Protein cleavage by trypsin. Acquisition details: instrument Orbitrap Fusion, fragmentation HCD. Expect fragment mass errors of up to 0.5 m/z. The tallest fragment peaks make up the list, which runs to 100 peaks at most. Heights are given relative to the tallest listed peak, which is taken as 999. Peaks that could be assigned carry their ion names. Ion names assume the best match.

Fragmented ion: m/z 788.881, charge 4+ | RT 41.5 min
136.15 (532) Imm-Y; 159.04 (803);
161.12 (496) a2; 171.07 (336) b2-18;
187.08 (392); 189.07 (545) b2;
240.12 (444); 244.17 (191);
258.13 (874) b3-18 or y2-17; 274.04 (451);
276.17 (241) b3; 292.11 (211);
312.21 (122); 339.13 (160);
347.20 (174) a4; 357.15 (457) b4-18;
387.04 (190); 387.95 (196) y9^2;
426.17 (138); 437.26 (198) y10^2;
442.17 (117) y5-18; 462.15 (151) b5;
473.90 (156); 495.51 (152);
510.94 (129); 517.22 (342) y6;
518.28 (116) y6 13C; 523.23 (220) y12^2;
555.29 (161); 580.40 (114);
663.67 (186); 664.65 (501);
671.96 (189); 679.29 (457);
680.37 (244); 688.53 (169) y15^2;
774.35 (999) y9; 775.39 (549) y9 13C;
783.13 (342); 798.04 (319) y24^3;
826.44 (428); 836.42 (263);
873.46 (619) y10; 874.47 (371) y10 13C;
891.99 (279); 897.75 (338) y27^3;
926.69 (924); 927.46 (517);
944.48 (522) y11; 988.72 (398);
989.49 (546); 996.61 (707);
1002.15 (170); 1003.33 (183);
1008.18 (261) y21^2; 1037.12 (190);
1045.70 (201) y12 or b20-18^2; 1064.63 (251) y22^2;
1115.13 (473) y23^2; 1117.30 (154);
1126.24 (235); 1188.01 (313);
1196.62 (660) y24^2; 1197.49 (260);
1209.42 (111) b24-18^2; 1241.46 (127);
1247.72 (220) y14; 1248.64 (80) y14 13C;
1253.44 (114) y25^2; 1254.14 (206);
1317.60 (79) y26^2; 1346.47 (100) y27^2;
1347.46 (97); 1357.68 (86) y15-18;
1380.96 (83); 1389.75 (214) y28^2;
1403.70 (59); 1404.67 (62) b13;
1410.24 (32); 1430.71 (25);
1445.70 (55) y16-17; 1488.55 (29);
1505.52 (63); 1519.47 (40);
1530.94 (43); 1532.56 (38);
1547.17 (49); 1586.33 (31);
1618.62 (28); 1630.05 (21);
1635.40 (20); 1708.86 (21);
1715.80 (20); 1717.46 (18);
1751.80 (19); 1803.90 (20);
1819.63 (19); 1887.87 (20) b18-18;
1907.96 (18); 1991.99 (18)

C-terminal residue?
K = lysine.

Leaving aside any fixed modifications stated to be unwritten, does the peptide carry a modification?
No, none.

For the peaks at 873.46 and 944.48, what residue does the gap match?
A gap of 71.02 fits alanine (A), residue mass 71.04.

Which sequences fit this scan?
1. STSVSGEIYTLEHNDGSQSDTAVGTVGAGGKK [99%]

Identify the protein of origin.
Regulating synaptic membrane exocytosis protein 1 (Rims1, Q99NE5), residues 1169 to 1200.

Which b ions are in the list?
b2, b3, b5 and b13.

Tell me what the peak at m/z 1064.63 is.
The annotation at m/z 1064.63 is y22^2, which stands for the last 22 residues (LEHNDGSQSDTAVGTVGAGGKK), charge 2+.

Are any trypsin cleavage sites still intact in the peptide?
n = 1; after K31.